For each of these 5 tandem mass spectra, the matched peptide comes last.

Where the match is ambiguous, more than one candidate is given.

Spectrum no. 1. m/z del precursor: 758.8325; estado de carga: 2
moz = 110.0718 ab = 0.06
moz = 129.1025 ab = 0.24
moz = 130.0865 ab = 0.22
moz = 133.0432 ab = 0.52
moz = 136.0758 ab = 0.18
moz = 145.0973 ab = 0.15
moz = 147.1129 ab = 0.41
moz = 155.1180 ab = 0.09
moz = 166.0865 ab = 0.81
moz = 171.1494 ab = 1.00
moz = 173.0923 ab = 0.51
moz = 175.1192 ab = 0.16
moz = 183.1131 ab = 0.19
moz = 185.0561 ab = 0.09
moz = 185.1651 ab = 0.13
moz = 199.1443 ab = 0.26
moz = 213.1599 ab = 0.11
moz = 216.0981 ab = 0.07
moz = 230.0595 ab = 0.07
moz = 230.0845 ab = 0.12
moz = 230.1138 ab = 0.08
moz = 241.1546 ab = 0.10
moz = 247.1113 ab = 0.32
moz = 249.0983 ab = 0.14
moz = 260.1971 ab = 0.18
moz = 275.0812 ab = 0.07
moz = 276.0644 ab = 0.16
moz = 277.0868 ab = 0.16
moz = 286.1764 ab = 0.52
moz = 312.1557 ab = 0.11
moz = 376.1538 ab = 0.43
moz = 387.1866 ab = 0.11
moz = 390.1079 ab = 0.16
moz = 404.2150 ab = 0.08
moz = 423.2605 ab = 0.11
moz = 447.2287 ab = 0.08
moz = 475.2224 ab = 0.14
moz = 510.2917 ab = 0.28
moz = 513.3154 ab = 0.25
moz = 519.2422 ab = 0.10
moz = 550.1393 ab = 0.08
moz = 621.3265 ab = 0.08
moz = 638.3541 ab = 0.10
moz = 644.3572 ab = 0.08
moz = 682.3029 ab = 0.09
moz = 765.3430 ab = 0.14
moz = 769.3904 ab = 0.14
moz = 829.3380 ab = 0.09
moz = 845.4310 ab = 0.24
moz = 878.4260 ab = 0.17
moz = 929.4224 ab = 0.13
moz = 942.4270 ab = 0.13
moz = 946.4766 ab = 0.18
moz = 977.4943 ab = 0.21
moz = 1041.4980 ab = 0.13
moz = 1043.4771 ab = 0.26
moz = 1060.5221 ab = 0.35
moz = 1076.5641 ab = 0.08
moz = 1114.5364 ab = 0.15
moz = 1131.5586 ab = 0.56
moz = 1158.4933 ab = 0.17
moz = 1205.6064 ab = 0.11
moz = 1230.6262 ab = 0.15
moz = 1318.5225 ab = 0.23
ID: VVC(+57.02)DNC(+57.02)MQSYIK
How sure: near certain
Alternatives: none
Taxon: Spodoptera frugiperda; Observed mass: 1515.650 Da
Peaks accounted for: 129.1025 -> y1-18, 130.0865 -> y1-17, 133.0432 -> immonium C(cam), 136.0758 -> immonium Y, 147.1129 -> y1, 171.1494 -> a2, 199.1443 -> b2, 260.1971 -> y2, 390.1079 -> int. C(+57.02)DN, 423.2605 -> y3, 510.2917 -> y4, 550.1393 -> int. C(+57.02)DNC(+57.02), 621.3265 -> y5-17, 638.3541 -> y5, 769.3904 -> y6, 929.4224 -> y7, 1158.4933 -> y9, 1318.5225 -> y10

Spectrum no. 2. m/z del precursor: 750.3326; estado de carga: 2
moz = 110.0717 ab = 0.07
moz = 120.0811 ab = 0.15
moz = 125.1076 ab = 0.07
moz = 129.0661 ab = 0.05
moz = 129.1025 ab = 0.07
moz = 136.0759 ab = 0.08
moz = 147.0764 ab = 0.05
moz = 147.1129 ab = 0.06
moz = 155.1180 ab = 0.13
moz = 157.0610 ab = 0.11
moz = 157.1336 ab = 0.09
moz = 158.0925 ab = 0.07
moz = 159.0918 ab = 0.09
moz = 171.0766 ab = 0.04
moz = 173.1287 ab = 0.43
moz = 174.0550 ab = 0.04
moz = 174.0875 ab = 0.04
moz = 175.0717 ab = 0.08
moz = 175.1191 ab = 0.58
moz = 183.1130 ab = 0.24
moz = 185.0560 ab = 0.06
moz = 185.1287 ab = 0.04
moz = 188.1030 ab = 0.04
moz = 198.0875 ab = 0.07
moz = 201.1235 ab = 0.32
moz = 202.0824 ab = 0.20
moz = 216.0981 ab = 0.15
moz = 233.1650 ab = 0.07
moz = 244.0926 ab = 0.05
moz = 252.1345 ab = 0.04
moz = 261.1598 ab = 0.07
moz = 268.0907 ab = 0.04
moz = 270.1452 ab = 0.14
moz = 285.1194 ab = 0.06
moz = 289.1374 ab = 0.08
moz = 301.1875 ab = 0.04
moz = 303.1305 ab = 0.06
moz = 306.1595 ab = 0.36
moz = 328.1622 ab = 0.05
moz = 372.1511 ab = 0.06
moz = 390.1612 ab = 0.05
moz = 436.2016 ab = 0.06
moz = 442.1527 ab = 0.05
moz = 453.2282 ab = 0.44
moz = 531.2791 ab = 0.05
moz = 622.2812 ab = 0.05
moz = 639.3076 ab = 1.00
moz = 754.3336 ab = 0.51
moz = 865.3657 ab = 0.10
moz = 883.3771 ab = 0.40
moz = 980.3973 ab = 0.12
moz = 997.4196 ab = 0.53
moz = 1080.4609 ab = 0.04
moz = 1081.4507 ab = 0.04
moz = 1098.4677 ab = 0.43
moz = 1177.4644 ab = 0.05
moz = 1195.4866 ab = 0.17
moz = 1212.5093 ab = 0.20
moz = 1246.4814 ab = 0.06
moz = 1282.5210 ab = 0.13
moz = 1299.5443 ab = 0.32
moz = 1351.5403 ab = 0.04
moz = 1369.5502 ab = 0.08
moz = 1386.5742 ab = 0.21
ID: LSSNTNEDWFMR
How sure: near certain
Alternatives: none
Taxon: Spodoptera frugiperda; Observed mass: 1498.651 Da
Peaks accounted for: 120.0811 -> immonium F, 147.0764 -> int. SS-28, 157.0610 -> int. SS-18, 158.0925 -> y1-17, 159.0918 -> immonium W, 173.1287 -> a2, 174.0875 -> int. SN-28, 175.0717 -> int. SS, 175.1191 -> y1, 183.1130 -> b2-18, 188.1030 -> int. NT-28, 198.0875 -> int. NT-18, 201.1235 -> b2, 202.0824 -> int. SN, 216.0981 -> int. NT, 244.0926 -> int. NE, 270.1452 -> b3-18, 285.1194 -> int. SNT-18, 303.1305 -> int. SNT, 306.1595 -> y2, 390.1612 -> int. SSNT, 436.2016 -> y3-17, 453.2282 -> y3, 622.2812 -> y4-17, 639.3076 -> y4, 754.3336 -> y5, 865.3657 -> y6-18, 883.3771 -> y6, 980.3973 -> y7-17, 997.4196 -> y7, 1080.4609 -> y8-18, 1081.4507 -> y8-17, 1098.4677 -> y8, 1195.4866 -> y9-17, 1212.5093 -> y9, 1282.5210 -> y10-17, 1299.5443 -> y10, 1369.5502 -> y11-17, 1386.5742 -> y11

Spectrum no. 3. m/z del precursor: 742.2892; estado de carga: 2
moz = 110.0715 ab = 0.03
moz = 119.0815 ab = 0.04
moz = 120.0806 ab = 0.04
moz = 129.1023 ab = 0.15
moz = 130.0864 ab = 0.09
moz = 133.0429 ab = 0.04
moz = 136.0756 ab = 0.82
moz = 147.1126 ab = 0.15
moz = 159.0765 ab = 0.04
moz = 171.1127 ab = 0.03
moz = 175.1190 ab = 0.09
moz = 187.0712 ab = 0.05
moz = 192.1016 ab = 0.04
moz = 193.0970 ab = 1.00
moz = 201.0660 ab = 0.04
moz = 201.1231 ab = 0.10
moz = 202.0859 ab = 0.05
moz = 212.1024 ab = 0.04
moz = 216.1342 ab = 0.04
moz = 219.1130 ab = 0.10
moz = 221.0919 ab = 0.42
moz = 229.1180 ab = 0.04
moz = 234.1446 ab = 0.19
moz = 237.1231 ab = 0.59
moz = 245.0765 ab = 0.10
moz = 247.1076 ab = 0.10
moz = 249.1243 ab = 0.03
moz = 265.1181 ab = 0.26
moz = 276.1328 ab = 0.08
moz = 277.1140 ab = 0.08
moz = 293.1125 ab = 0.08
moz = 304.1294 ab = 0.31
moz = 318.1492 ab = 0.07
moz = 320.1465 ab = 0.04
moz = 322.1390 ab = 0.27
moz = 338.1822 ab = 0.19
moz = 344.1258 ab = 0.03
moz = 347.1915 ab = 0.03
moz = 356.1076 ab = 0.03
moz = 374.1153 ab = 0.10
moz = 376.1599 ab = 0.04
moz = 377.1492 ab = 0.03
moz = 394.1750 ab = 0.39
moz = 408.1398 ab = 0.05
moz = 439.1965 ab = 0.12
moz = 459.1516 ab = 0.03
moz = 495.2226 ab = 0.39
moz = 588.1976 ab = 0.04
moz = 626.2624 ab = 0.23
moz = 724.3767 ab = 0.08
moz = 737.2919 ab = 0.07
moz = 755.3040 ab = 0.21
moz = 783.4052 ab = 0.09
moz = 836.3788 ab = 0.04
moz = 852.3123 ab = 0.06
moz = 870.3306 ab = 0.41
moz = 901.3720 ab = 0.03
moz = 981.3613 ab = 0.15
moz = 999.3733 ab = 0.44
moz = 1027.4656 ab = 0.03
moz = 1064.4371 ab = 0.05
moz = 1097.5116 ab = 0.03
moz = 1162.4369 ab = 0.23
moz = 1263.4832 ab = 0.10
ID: GYTYEDEMTC(+57.02)SK
How sure: near certain
Alternatives: none
Observed mass: 1482.564 Da
Peaks accounted for: 129.1023 -> y1-18, 130.0864 -> y1-17, 133.0429 -> immonium C(cam), 136.0756 -> immonium Y, 147.1126 -> y1, 193.0970 -> a2, 216.1342 -> y2-18, 221.0919 -> b2, 234.1446 -> y2, 237.1231 -> int. YT-28, 245.0765 -> int. ED, 247.1076 -> int. YT-18, 265.1181 -> int. YT, 293.1125 -> int. YE, 304.1294 -> b3-18, 322.1390 -> b3, 376.1599 -> y3-18, 377.1492 -> y3-17, 394.1750 -> y3, 408.1398 -> int. YED, 495.2226 -> y4, 626.2624 -> y5, 737.2919 -> y6-18, 755.3040 -> y6, 870.3306 -> y7, 981.3613 -> y8-18, 999.3733 -> y8, 1162.4369 -> y9, 1263.4832 -> y10

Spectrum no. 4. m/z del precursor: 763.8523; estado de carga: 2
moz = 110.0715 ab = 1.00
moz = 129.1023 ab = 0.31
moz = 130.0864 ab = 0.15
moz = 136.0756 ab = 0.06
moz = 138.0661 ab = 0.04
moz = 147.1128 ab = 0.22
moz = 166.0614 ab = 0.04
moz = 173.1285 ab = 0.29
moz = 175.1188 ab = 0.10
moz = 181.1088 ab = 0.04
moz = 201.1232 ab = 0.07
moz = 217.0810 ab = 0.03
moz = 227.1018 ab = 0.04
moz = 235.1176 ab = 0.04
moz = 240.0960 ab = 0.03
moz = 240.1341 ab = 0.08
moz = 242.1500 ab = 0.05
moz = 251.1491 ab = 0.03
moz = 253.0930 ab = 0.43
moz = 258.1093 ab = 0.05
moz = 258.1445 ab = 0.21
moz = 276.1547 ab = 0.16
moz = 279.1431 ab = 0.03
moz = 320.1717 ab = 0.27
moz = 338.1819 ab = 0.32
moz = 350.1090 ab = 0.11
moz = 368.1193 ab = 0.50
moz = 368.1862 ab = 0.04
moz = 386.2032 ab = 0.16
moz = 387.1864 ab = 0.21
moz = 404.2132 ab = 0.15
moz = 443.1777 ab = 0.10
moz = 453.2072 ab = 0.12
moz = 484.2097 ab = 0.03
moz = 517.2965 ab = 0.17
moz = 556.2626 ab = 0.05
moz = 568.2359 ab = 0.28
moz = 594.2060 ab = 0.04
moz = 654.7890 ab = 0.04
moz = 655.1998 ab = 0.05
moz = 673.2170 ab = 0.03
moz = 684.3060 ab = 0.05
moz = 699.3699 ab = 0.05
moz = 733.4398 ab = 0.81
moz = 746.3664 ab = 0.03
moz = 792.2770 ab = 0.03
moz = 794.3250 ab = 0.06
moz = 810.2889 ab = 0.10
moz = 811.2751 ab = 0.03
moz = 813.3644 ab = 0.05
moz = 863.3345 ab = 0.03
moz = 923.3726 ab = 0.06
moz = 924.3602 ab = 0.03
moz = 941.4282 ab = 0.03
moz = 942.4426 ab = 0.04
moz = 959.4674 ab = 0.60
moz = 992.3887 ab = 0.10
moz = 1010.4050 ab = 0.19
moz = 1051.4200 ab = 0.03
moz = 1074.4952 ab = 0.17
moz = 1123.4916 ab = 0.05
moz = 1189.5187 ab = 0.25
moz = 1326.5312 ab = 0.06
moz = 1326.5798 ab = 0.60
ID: SIHDDPESEIQEK
How sure: near certain
Alternatives: none
Taxon: Spodoptera frugiperda; Observed mass: 1525.690 Da
Peaks accounted for: 110.0715 -> immonium H, 129.1023 -> y1-18, 130.0864 -> y1-17, 147.1128 -> y1, 173.1285 -> a2, 201.1232 -> b2, 217.0810 -> int. ES, 227.1018 -> int. PE, 240.0960 -> int. QE-18, 242.1500 -> int. IQ, 251.1491 -> int. IH, 253.0930 -> int. HD, 258.1093 -> int. QE, 258.1445 -> y2-18, 276.1547 -> y2, 320.1717 -> b3-18, 338.1819 -> b3, 368.1193 -> int. HDD, 386.2032 -> y3-18, 387.1864 -> y3-17, 404.2132 -> y3, 443.1777 -> int. PESE, 453.2072 -> b4, 517.2965 -> y4, 556.2626 -> int. PESEI, 568.2359 -> b5, 654.7890 -> y11-18^2, 794.3250 -> b7, 942.4426 -> y8-17, 959.4674 -> y8, 992.3887 -> b9-18, 1010.4050 -> b9, 1074.4952 -> y9, 1123.4916 -> b10, 1189.5187 -> y10, 1326.5798 -> y11

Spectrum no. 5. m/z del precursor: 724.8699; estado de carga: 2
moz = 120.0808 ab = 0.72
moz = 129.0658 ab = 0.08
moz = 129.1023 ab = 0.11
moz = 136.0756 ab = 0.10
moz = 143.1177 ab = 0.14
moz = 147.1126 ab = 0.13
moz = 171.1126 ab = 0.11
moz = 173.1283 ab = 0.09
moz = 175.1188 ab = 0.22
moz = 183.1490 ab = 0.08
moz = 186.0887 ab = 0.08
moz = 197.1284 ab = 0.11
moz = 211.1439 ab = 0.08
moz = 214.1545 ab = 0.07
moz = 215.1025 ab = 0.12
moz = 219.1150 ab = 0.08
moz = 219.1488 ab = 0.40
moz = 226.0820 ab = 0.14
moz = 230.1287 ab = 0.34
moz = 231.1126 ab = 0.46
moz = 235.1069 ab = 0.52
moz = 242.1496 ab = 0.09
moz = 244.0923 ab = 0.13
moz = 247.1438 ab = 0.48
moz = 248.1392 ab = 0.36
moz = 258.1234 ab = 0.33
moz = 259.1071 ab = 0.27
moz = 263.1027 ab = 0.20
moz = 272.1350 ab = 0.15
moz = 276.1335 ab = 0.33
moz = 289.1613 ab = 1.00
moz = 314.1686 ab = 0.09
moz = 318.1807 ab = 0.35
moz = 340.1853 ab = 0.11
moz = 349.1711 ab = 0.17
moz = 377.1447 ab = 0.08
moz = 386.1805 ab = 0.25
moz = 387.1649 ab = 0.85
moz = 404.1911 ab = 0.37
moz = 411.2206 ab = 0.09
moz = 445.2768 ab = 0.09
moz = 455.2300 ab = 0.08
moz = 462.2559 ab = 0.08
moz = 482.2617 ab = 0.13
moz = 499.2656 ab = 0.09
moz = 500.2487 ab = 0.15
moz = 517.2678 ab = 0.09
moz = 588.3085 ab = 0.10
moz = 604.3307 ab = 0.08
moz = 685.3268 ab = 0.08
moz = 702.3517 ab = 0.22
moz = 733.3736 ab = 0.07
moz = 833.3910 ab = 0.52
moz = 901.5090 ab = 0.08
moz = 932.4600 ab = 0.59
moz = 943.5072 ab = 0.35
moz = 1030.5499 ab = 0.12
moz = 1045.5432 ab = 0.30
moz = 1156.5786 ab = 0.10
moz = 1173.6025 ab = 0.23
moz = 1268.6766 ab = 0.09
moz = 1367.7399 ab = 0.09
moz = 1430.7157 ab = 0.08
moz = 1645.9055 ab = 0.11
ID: QFQIVMNALDNR
How sure: near certain
Alternatives: none
Observed mass: 1447.725 Da
Peaks accounted for: 120.0808 -> immonium F, 175.1188 -> y1, 186.0887 -> int. NA, 214.1545 -> int. QI-28, 242.1496 -> int. QI, 248.1392 -> a2, 258.1234 -> b2-18, 259.1071 -> b2-17, 272.1350 -> y2-17, 276.1335 -> b2, 289.1613 -> y2, 386.1805 -> b3-18, 387.1649 -> b3-17, 404.1911 -> b3, 499.2656 -> b4-18, 500.2487 -> b4-17, 588.3085 -> y5, 685.3268 -> y6-17, 702.3517 -> y6, 833.3910 -> y7, 932.4600 -> b8, 1045.5432 -> b9, 1156.5786 -> y10-17, 1173.6025 -> y10

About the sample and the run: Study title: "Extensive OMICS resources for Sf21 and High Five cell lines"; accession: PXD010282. Species in the dataset: Spodoptera frugiperda and Trichoplusia ni. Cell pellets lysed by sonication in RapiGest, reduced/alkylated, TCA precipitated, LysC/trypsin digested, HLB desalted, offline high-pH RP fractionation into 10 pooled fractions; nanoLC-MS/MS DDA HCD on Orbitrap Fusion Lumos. Protein cleavage by trypsin. Fragment peaks have been charge-reduced to 1+ wherever their charge could be determined.